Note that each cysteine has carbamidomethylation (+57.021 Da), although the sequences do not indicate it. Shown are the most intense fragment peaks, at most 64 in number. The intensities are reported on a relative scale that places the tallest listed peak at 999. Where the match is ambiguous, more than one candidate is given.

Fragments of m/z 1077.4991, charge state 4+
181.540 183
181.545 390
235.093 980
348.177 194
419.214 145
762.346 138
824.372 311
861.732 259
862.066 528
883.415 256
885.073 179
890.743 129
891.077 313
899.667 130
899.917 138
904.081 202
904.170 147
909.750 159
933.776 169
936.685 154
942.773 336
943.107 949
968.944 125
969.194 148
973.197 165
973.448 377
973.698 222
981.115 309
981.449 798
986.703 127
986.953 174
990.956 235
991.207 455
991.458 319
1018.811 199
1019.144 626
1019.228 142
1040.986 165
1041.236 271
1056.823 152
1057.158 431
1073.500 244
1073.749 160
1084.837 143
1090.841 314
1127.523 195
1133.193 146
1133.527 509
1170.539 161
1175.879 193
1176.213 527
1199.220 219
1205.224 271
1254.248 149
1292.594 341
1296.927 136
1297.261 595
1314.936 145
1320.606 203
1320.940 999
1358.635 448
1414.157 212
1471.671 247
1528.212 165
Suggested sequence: QTGRPEMVVGWYHSHPGFGCWLSGVDINTQQSFEALSE - strong
Precursor mass error: +0.8 ppm | Matched intensity: 49% | Backbone bonds with an ion: 13 of 37 | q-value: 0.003 | Organism: Homo sapiens | Observed mass: 4305.967 Da | Peptide ends: one end was not made by the enzyme
What each peak is: y2 235.093; b25^3+ isotope 943.107; b26^3+ isotope 981.449; b27^3+ isotope 1019.144; b34^3+ isotope 1297.261; b22^3+ isotope 862.066; b31^3+ isotope 1176.213; b30^3+ isotope 1133.527; b28^3+ isotope 1057.158; b25^3+ 942.773; b23^3+ isotope 891.077; b26^3+ 981.115; b22^3+ 861.732; b15^2+ 883.415; b35^3+ 1320.606; b27^3+ 1018.811; y3 348.177; b31^3+ 1175.879; b24^3+ 909.750; b28^3+ 1056.823; b30^3+ 1133.193; y4 419.214; b34^3+ 1296.927; b23^3+ 890.743

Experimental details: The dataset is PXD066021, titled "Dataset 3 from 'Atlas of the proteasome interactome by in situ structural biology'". The origin of the sample is Homo sapiens. Sample details: strain: HCT116; material: cells; genotype: RPN11 biotin-TEV tagged knock-in; treatment: in situ SDA UV crosslinking. Peptides were produced with trypsin as the protease. Data acquired on Orbitrap Eclipse.